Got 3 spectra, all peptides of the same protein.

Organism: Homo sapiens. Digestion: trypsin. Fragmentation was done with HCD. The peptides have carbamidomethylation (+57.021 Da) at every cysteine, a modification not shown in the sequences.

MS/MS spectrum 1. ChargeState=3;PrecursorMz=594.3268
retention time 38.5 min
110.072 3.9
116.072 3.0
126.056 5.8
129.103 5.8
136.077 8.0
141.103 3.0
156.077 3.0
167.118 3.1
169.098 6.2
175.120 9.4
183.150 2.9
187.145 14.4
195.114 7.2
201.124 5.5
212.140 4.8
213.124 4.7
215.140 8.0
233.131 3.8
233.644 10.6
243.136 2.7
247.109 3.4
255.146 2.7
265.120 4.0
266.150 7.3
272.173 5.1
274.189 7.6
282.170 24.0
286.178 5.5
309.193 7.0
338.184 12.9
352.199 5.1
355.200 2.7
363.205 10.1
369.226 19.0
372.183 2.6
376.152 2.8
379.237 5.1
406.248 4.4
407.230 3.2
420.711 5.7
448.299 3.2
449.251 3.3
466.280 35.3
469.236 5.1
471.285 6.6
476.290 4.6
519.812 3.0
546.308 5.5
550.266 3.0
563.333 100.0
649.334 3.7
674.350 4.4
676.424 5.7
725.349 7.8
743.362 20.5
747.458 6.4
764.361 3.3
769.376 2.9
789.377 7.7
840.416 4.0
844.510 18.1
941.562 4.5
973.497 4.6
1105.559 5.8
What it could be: {"N(deam)GKLEEAPPPALPPPPR": "99%"}
Labelled peaks: AP-28 internal 141.103, PP-28 internal 167.118, AP internal 169.098, y1 175.120, PP internal 195.114, LE-28 internal 215.140, y4^2+ 233.644, LE internal 243.136, y2-17 255.146, APP internal 266.150, y2 272.173, y5^2+ 282.170, y3-17 352.199, APPP internal 363.205, y3 369.226, b7^2+ 372.183, PPAL internal 379.237, b8^2+ 420.711, y4-17 449.251, y4 466.280, b9^2+ 469.236, y9^2+ 471.285, PPPAL internal 476.290, y10^2+ 519.812, y5-17 546.308, y5 563.333, y6 676.424, b7-18 725.349, b7 743.362, y7 747.458, b8 840.416, y8 844.510, y9 941.562, b11 1105.559

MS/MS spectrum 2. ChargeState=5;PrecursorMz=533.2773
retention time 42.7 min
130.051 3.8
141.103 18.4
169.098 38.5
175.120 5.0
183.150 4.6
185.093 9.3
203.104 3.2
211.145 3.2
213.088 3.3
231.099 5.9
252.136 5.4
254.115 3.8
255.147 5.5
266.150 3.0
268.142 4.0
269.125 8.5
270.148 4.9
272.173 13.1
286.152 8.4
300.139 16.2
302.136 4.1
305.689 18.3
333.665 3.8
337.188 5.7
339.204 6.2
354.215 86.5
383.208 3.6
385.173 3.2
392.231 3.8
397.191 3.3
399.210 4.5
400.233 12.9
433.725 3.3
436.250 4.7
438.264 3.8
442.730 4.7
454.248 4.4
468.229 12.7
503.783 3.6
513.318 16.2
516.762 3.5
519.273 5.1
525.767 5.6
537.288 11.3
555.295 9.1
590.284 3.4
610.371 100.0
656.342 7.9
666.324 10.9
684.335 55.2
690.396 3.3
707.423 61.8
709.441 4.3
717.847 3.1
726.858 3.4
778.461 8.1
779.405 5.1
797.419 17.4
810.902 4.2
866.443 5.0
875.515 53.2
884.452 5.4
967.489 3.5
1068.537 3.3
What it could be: {"ERPATELSTTEATTPAMPAPPLQPR": "99%"}
Labelled peaks: PA-28 internal 141.103, PA internal 169.098, y1 175.120, PL-28 internal 183.150, TT-18 internal 185.093, TT internal 203.104, PL internal 211.145, TE-18 internal 213.088, TE internal 231.099, PAT-18 internal 252.136, y2-17 255.147, PAP internal 266.150, b2-18 268.142, b2-17 269.125, PAT internal 270.148, y2 272.173, b2 286.152, PAM internal 300.139, ATE internal 302.136, y5^2+ 305.689, b6-18^2+ 333.665, PLQ internal 339.204, y6^2+ 354.215, b3 383.208, PAMP internal 397.191, b7^2+ 399.210, y3 400.233, b8-18^2+ 433.725, y8^2+ 438.264, b8^2+ 442.730, b4 454.248, PAMPA internal 468.229, y9^2+ 503.783, y4 513.318, b5 555.295, y5 610.371, a6 656.342, b6-18 666.324, b6 684.335, y6-17 690.396, y6 707.423, y7 778.461, b7-18 779.405, b7 797.419, b8-18 866.443, y8 875.515, b8 884.452, b9-18 967.489, b10-18 1068.537

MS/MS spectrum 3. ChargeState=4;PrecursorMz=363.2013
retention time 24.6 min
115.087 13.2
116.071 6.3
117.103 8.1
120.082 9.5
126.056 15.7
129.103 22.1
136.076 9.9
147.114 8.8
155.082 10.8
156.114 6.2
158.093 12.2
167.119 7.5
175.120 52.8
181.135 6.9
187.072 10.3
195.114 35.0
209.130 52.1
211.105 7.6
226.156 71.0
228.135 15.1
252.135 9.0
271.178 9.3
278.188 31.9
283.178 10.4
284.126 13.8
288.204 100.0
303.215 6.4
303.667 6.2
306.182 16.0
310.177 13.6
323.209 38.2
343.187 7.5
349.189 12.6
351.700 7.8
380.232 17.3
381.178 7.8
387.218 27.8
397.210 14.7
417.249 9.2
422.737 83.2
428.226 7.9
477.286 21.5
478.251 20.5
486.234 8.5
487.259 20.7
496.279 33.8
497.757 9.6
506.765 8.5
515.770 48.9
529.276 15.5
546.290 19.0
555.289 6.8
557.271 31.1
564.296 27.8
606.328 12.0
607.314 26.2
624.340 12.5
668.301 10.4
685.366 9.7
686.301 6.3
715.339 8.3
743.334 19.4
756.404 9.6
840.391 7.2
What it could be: {"KPPPGEAAREELR": "99%"}
Labelled peaks: PG internal 155.082, y1-17 158.093, PP-28 internal 167.119, y1 175.120, GE internal 187.072, PP internal 195.114, y3^2+ 209.130, b2 226.156, PPG internal 252.135, y2-17 271.178, PGE internal 284.126, y2 288.204, b6^2+ 303.667, b3-17 306.182, b3 323.209, y5-17^2+ 343.187, PPPG internal 349.189, y5^2+ 351.700, PPGE internal 381.178, y6^2+ 387.218, y3 417.249, y7^2+ 422.737, EAAR internal 428.226, b5 477.286, y8-18^2+ 478.251, AREE internal 486.234, y8^2+ 487.259, y9-18^2+ 506.765, y9^2+ 515.770, y4 546.290, y10-18^2+ 555.289, y10^2+ 564.296, b6 606.328, y5-17 685.366, y6-17 756.404

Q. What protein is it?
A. Muscarinic acetylcholine receptor M4 (CHRM4, P08173).

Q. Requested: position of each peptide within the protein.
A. KPPPGEAAREELR (256-268), NGKLEEAPPPALPPPPR (269-285), ERPATELSTTEATTPAMPAPPLQPR (307-331).

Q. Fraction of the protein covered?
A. Covered residues: 55/479 (11%).